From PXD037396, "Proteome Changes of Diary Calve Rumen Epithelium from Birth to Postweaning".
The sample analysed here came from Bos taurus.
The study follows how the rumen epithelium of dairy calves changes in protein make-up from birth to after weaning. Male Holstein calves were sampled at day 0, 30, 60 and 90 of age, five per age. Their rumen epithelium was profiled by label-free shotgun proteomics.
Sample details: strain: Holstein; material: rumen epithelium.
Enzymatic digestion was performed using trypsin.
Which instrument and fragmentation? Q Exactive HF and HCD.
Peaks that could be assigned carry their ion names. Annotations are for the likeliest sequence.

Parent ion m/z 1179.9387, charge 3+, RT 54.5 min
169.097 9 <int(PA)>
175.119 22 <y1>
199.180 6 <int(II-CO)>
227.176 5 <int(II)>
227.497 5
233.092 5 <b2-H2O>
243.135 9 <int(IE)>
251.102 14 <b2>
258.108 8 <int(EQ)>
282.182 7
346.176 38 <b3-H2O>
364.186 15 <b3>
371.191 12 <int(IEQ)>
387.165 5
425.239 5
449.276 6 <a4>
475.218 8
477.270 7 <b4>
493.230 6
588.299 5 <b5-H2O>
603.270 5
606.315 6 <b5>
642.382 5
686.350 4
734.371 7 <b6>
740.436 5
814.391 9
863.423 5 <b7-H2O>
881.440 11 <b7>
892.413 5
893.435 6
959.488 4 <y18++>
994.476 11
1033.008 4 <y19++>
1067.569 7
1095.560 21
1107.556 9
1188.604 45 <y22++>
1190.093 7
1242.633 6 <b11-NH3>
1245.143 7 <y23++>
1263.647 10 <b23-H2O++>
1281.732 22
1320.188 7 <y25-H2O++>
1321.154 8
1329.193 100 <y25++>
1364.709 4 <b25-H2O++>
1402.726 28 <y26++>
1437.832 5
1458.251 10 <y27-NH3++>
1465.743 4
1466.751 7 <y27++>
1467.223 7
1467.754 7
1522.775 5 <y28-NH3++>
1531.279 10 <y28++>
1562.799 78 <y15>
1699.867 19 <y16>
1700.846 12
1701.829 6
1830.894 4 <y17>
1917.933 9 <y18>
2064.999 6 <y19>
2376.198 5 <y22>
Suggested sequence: YSIIEQFPALPTLFSMHPTTGVITTSSSKLDR, 90%
Mods: none; Chemical formula: C160H253N39O49S; Mass error: -8.0 ppm; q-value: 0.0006; From protein: Desmocollin-2 (DSC2, P33545); Residues: 236-267; Taxon: Bos taurus; Observed mass: 3536.794 Da; Order not fixed by the main ion series: Y1-S2, P8-A9, P11-L13, P18-D31